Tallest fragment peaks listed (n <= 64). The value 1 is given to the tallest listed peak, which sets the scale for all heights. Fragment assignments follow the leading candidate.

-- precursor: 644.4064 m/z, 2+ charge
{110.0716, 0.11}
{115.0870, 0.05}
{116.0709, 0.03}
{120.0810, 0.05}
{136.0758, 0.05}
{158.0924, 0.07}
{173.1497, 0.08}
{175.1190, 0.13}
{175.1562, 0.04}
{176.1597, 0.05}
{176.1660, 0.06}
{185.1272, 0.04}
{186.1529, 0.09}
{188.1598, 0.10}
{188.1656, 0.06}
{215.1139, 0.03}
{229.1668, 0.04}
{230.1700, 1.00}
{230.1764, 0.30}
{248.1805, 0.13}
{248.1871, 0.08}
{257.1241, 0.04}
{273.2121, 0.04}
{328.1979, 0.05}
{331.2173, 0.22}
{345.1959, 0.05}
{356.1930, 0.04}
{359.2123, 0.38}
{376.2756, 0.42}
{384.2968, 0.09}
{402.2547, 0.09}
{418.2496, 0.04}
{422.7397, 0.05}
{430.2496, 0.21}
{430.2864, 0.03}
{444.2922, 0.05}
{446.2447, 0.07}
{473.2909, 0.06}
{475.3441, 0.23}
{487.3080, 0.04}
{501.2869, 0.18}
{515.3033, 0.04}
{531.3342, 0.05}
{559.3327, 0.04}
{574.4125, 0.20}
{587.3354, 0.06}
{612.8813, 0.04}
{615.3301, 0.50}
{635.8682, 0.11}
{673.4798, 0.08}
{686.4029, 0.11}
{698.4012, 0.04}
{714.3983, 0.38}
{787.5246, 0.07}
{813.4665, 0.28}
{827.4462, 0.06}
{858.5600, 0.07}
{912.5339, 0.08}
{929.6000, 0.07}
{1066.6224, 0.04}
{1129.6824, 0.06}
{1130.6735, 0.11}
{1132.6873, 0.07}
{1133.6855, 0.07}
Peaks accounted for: cleaved tag at 230.1700; int. AAN at 257.1241; a1+ at 331.2173; int. AANV at 356.1930; b1+ at 359.2123; y1+ at 376.2756; a2+ at 402.2547; b2+ at 430.2496; a3+ at 473.2909; y2+ at 475.3441; b3+ at 501.2869; y3+ at 574.4125; a4+ at 587.3354; b4+ at 615.3301; y4+ at 673.4798; a5+ at 686.4029; b5+ at 714.3983; y5+ at 787.5246; b6+ at 813.4665; y6+ at 858.5600; b7+ at 912.5339; y7+ at 929.6000
Ranking:
1) (+229.16)-EAANVVVK(+229.16) [near certain, 99%]
Chemical formula: C52[13C]8H104N12[15N]2O16
Monoisotopic mass: 1286.7964 Da
Precursor error: +1.4 ppm
Bond coverage: 7 of 7

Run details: Sample origin: Homo sapiens. Sample details: run type: fraction series; material: cells; fraction: 4. The peptides come from proteins digested with trypsin. Instrument: Q Exactive HF, HCD.